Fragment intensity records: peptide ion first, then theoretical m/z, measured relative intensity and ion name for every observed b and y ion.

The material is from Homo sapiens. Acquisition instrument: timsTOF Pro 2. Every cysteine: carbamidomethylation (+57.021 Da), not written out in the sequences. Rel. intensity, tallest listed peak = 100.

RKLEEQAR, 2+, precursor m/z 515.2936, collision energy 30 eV
285.203:86 b2; 374.215:67 y3
503.257:32 y4; 527.330:68 b4
632.300:95 y5; 656.373:35 b5
745.384:100 y6; 873.479:38 y7

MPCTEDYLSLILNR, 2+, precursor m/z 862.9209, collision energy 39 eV
229.101:16 b2; 289.162:53 y2
389.131:100 b3; 402.246:59 y3
490.179:39 b4; 515.330:38 y4
619.221:38 b5; 628.414:56 y5
715.446:54 y6; 734.248:62 b6
828.530:40 y7; 897.312:20 b7
991.594:49 y8; 1010.396:13 b8
1097.428:22 b9; 1106.620:14 y9
1210.512:17 b10; 1235.663:34 y10
1323.596:39 b11; 1336.711:27 y11
1496.741:14 y12

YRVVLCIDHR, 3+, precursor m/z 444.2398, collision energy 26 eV
312.178:78 y2; 320.172:100 b2
419.240:88 b3; 518.309:42 b4
540.289:39 y4; 631.393:48 b5
700.320:72 y5

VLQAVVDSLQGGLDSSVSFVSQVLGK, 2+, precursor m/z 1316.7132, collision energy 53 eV
317.218:33 y3; 412.255:36 b4
416.287:94 y4; 511.324:54 b5
544.345:28 y5; 610.392:13 b6
631.377:35 y6; 730.446:32 y7
812.451:42 b8; 877.514:31 y8
925.535:100 b9; 964.546:62 y9
1053.594:14 b10; 1063.615:13 y10
1352.706:35 y13; 1395.748:35 b14
1465.790:14 y14; 1579.833:28 y16

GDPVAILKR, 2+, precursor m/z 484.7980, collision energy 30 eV
270.108:99 b3; 303.214:11 y2
416.298:100 y3; 440.214:13 b5
529.382:78 y4; 553.298:39 b6
600.419:74 y5; 699.488:98 y6
796.540:11 y7